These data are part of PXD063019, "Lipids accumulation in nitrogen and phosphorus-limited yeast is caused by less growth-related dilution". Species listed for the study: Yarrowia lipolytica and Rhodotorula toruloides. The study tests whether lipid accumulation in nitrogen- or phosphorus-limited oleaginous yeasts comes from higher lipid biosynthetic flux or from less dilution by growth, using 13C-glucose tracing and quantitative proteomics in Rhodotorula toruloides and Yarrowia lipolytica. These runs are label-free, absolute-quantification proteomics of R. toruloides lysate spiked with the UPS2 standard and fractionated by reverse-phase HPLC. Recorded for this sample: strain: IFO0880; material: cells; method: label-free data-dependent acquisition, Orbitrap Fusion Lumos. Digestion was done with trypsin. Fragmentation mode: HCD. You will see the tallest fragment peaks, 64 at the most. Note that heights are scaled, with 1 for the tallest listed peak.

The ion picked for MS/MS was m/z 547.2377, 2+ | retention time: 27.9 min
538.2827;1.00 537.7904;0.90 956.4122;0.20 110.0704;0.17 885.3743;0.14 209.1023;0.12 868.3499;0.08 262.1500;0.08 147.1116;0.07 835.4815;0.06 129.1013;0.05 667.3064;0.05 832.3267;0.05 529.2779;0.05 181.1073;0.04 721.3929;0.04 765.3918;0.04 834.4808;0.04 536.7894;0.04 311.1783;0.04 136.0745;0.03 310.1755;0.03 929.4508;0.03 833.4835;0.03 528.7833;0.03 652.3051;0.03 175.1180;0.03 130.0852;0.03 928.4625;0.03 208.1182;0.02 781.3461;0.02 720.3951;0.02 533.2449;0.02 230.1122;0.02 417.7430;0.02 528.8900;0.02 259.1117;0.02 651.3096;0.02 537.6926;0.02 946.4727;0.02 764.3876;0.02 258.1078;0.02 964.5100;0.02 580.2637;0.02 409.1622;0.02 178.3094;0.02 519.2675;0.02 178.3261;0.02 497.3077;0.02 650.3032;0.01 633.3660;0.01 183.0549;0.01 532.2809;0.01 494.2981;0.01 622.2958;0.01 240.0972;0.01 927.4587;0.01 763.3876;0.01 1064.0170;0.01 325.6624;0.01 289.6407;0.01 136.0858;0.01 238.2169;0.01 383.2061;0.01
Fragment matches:
ion	m/z
y1 +R	175.12
y2 +S	262.15
y5 +FEE	667.31
y6 +W(diox)	885.37
y7 +A	956.41
b2 +HA	209.10
b6	832.33
y6-NH3	868.35
b3-H2O	409.16
a2	181.11
imm. H	110.07
Top candidate: HAW(diox)FEESR
Estimated probability: 0.90
Mods: dioxidation on W3; Chemical formula: C48H64N14O16; Calculated monoisotopic mass: 1092.4625 Da; Precursor error: -1.5 ppm; Cleavages seen: 5 of 7; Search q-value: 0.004; Measured neutral mass: 1092.461 Da